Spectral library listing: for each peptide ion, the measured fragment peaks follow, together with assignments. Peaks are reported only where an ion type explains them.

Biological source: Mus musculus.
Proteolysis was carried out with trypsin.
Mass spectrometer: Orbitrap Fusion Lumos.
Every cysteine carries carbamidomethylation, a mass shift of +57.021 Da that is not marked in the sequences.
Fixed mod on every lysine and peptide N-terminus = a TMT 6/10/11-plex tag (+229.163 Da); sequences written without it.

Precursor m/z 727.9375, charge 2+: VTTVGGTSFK
[
120.081, 1 "immonium F"
203.103, 1 "int(TT)"
230.170, 100 "cleaved tag"
301.244, 34 "a1"
329.239, 32 "b1"
376.276, 21 "y1"
402.292, 4 "a2"
412.276, 2 "b2-H2O"
430.287, 19 "b2"
503.340, 7 "a3"
513.324, 8 "b3-H2O"
523.345, 13 "y2"
531.335, 28 "b3"
602.408, 8 "a4"
610.377, 14 "y3"
612.393, 5 "b4-H2O"
630.403, 12 "b4"
687.424, 8 "b5"
711.425, 6 "y4"
718.930, 3 "precursor-H2O 2+"
744.447, 6 "b6"
768.446, 8 "y5"
807.457, 2 "y6-H2O"
817.499, 3 "a7"
825.468, 30 "y6"
845.494, 7 "b7"
904.531, 1 "a8"
914.515, 3 "b8-H2O"
924.536, 11 "y7"
932.526, 6 "b8"
1025.583, 8 "y8"
1051.599, 2 "a9"
1061.585, 2 "b9-H2O"
1079.595, 2 "b9"
1108.620, 2 "y9-H2O"
1126.631, 15 "y9"
]
P(correct): 0.99

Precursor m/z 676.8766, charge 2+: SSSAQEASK
[
230.171, 100 "cleaved tag"
289.208, 12 "a1"
317.203, 16 "b1"
376.240, 10 "a2"
376.276, 20 "y1"
404.235, 8 "b2"
463.270, 6 "a3"
463.308, 20 "y2"
491.267, 24 "b3"
534.311, 8 "a4"
534.345, 30 "y3"
562.304, 23 "b4"
662.369, 10 "a5"
663.388, 10 "y4"
690.363, 20 "b5"
774.419, 8 "y5-NH3"
791.452, 8 "y5"
819.405, 26 "b6"
862.483, 9 "y6"
890.442, 17 "b7"
949.518, 7 "y7"
977.472, 6 "b8"
1036.546, 7 "y8"
]
P(correct): 0.99